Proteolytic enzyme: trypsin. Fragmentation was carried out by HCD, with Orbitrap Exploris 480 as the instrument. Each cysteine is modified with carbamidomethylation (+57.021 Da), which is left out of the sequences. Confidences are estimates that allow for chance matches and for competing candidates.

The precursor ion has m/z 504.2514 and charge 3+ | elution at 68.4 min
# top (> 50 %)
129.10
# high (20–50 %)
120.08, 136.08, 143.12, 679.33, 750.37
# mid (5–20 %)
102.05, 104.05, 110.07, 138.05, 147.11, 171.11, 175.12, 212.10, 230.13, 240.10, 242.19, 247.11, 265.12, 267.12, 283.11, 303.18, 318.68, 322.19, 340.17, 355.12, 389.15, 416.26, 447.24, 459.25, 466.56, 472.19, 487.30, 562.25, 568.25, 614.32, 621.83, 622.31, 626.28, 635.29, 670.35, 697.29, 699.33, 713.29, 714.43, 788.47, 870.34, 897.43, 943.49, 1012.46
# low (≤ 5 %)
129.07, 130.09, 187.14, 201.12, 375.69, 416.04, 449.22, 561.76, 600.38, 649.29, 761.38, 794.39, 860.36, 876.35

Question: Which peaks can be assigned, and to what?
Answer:
y1 +R 175.12
y2 +F 322.19
y3 +H 459.25
y3(2+) 230.13
y4 +Y 622.31
y5 +G 679.33
y5(2+) 340.17
y6 +A 750.37
y6(2+) 375.69
y7 +F 897.43
y7(2+) 449.22
y8 +D 1012.46
y10(2+) +EQ 635.29
y11(2+) +K 699.33
y11(3+) 466.56
b2 +LK 242.19
b5 +EQD 614.32
b6 +F 761.38
y9-H2O(2+) 561.76
y9-NH3(2+) 562.25
y10-H2O(2+) 626.28
internal AG 129.07
imm E 102.05
imm H 110.07
imm F 120.08
imm Y 136.08

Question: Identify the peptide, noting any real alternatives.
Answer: LKEQDFAGYHFR
Match probability: 0.99
Lower-ranked matches: none